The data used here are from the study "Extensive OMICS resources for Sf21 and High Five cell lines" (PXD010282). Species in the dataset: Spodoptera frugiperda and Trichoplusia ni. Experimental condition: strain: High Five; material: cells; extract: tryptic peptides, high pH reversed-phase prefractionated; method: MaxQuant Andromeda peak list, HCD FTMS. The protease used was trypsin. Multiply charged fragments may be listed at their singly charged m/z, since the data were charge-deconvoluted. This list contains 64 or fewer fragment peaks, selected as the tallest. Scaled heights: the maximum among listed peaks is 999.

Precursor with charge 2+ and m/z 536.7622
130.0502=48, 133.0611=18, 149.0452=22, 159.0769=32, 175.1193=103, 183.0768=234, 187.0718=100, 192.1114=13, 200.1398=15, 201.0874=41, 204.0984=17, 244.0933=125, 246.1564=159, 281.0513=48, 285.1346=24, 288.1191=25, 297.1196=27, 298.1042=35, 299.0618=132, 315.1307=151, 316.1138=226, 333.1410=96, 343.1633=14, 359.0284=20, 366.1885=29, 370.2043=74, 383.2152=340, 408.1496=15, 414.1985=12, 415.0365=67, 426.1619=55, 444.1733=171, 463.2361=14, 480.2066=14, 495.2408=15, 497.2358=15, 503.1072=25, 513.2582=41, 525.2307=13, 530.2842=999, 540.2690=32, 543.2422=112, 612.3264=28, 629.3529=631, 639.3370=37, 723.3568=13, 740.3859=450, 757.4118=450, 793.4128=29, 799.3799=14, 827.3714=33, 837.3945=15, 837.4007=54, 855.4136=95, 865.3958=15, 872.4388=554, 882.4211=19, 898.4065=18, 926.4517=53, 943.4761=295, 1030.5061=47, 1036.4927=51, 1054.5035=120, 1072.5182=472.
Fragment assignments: y1 = 175.1193, y2 = 246.1564, y3 = 383.2152, y4 = 530.2842, y5 = 629.3529, y6 = 757.4118, y7 = 872.4388, y8 = 943.4761, b1 = 130.0502, b2 = 201.0874, b3 = 316.1138, b4 = 444.1733, b5 = 543.2422, b7 = 827.3714, b8 = 898.4065, y3-NH3 = 366.1885, y4-NH3 = 513.2582, y5-NH3 = 612.3264, y6-NH3 = 740.3859, y7-NH3 = 855.4136, y8-NH3 = 926.4517, y8-H2O 2+ = 463.2361, b2-H2O = 183.0768, b3-H2O = 298.1042, b4-H2O = 426.1619, b5-H2O = 525.2307, a3 = 288.1191, a7 = 799.3799, parent = 1072.5182, int. AD-CO = 159.0769, int. AD = 187.0718, int. DQ = 244.0933, int. FH = 285.1346, int. ADQ = 315.1307, int. DQV = 343.1633, int. ADQV = 414.1985
Candidates, best first:
1. (ac)-SADQVFHAR	confident, 99%
Modified residues: acetylation on the N-terminus
Elemental formula: C46H69N15O15
Calculated mass: 1071.5098 Da
Precursor error: +0.1 ppm
Neutral mass: 1071.510 Da